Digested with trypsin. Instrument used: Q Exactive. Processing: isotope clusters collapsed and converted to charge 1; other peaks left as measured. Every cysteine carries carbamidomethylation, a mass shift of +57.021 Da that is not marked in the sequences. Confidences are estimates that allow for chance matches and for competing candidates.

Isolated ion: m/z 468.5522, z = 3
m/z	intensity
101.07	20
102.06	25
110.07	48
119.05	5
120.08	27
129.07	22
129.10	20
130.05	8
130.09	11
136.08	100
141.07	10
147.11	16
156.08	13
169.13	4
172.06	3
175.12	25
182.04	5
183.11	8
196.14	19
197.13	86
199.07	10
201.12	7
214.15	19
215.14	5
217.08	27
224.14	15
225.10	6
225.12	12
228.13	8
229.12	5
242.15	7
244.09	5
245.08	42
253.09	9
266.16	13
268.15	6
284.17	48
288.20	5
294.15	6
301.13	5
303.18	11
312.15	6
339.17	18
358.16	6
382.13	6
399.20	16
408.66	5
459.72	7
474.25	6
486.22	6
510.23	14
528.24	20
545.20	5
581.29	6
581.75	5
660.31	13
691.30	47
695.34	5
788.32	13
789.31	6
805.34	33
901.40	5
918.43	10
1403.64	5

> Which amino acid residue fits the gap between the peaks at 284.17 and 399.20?
Difference 115.03, in line with aspartate (D) (residue mass 115.03).

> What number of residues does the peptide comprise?
The peptide is 11 residues long.

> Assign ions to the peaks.
147.11 y1
284.17 y2
399.20 y3
528.24 y4
691.30 y5
805.34 y6
918.43 y7
459.72 y7++
581.75 y9++
242.15 b2
486.22 b4
129.10 y1-H2O
130.09 y1-NH3
266.16 y2-H2O
510.23 y4-H2O
788.32 y6-NH3
901.40 y7-NH3
224.14 b2-H2O
225.12 b2-NH3
339.17 b3-H2O
581.29 b5-H2O
695.34 b6-H2O
101.07 a1
214.15 a2
1403.64 precursor
201.12 LN[+0.9840]-CO internal
217.08 N[+0.9840]E-CO internal
225.10 DH-CO internal
228.13 IN internal
229.12 LN[+0.9840] internal
245.08 N[+0.9840]E internal
253.09 DH internal
358.16 LN[+0.9840]E internal
382.13 EDH internal
545.20 YEDH internal
102.06 imm E
110.07 imm H
136.08 imm Y

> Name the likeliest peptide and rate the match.
QLN[+0.9840]EINYEDHK [95%]

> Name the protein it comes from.
Complement factor B (CFB, P00751), residues 338 to 348.

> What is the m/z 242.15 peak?
Ion: b2. m/z: 242.15. Corresponds to the first 2 residues (QL), charge 1+.

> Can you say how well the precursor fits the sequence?
Compared with the calculated m/z (468.5528), the error amounts to -1.2 ppm.

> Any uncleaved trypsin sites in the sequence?
Count: 0.